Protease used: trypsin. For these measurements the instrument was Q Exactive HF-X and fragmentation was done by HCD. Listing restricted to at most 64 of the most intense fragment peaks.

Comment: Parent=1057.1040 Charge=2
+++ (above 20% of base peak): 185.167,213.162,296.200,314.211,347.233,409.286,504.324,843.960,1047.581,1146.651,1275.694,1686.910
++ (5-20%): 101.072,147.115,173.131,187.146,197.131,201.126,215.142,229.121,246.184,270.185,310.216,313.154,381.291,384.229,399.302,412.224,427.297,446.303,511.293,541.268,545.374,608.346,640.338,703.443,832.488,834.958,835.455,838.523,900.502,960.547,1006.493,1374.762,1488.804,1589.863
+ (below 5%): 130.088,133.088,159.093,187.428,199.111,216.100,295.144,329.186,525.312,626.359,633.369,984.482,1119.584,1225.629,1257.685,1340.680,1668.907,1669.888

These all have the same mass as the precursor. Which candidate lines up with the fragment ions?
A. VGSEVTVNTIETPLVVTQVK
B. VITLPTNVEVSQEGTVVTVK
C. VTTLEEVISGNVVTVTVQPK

(B)

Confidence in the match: 0.99
Ion assignments:
imm(Q): 101.072
y1-NH3+: 130.088
y1+: 147.115
TV-CO internal: 173.131
a2+: 185.167
IT-CO internal: 187.146
IT-H2O internal: 197.131
PT internal: 199.111
TV internal: 201.126
b2+: 213.162
IT internal: 215.142
TN internal: 216.100
VE internal: 229.121
y2+: 246.184
PTN-H2O internal: 295.144
b3-H2O+: 296.200
PTN internal: 313.154
b3+: 314.211
y3+: 347.233
a4+: 399.302
b4-H2O+: 409.286
PTNV internal: 412.224
b4+: 427.297
y4+: 446.303
PTNVE internal: 541.268
y5+: 545.374
PTNVEV internal: 640.338
y7+: 703.443
y8+: 832.488
y16-H2O++: 834.958
y16-H2O++ isotope: 835.455
y16++: 843.960
y17++: 900.502
y9+: 960.547
y10+: 1047.581
y11+: 1146.651
y12-H2O+: 1257.685
y12+: 1275.694
y13+: 1374.762
y14+: 1488.804
y15+: 1589.863
y16-H2O+: 1668.907
y16-NH3+: 1669.888
y16+: 1686.910